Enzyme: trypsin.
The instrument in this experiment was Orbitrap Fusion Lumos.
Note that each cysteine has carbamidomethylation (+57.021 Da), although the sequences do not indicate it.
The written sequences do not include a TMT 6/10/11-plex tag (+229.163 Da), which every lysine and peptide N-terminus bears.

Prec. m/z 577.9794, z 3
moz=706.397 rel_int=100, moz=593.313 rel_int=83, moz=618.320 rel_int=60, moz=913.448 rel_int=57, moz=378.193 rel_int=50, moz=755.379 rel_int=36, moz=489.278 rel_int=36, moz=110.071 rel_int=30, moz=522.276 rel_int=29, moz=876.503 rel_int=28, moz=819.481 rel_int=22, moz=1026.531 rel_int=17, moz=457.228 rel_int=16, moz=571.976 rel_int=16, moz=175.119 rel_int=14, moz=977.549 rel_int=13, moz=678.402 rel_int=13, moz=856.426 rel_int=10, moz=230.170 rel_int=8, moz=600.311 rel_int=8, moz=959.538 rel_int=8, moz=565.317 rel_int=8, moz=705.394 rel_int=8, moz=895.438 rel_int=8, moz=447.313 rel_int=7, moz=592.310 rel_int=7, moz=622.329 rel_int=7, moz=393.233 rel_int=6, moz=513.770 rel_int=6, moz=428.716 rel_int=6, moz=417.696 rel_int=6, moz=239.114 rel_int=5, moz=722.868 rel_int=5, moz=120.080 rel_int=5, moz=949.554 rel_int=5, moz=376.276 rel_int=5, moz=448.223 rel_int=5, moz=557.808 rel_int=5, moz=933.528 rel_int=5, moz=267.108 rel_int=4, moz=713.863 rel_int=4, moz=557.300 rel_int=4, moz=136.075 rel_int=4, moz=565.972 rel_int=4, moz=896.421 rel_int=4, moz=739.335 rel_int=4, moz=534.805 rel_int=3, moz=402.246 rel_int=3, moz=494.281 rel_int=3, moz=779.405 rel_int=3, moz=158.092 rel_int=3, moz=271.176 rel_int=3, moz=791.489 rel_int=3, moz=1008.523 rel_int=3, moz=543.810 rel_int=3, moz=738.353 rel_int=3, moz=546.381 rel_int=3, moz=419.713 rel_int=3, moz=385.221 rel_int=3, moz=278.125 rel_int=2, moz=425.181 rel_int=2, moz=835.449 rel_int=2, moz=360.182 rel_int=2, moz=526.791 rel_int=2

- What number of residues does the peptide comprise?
  13 amino acid residues.

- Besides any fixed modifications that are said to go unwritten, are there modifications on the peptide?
  No reportable modification.

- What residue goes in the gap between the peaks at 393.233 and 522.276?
  The gap comes to 129.043. The residue that fits is glutamate (E), residue mass 129.043.

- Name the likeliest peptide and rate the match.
  YEALIGTHESNIR
Certainty: confident, 99%

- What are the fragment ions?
  immonium H at 110.071 | immonium Y at 136.075 | y1-NH3 at 158.092 | y1 at 175.119 | cleaved tag at 230.170 | int TH at 239.114 | int HE at 267.108 | y2-NH3 at 271.176 | y6++ at 378.193 | y3-NH3 at 385.221 | b1 at 393.233 | y3 at 402.246 | y7-H2O++ at 419.713 | int GTHE at 425.181 | y7++ at 428.716 | y8-H2O++ at 448.223 | y8++ at 457.228 | y4 at 489.278 | a2 at 494.281 | y9++ at 513.770 | b2 at 522.276 | b8++ at 557.808 | a3 at 565.317 | prec-H2O+++ at 571.976 | b3 at 593.313 | y5-H2O at 600.311 | y5 at 618.320 | b9++ at 622.329 | a4 at 678.402 | b4 at 706.397 | b11-H2O++ at 713.863 | b11++ at 722.868 | y6-NH3 at 738.353 | y6 at 755.379 | b12++ at 779.405 | a5 at 791.489 | b5 at 819.481 | y7 at 856.426 | b6 at 876.503 | y8-H2O at 895.438 | y8-NH3 at 896.421 | y8 at 913.448 | a7 at 949.554 | b7-H2O at 959.538 | b7 at 977.549 | y9-H2O at 1008.523 | y9 at 1026.531

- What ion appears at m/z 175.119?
  The ion y1 accounts for m/z 175.119: the last residue (R), charge 1+.

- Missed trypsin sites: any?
  Missed sites: 0.

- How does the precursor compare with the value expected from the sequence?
  Calc. m/z 577.9791, error +0.5 ppm.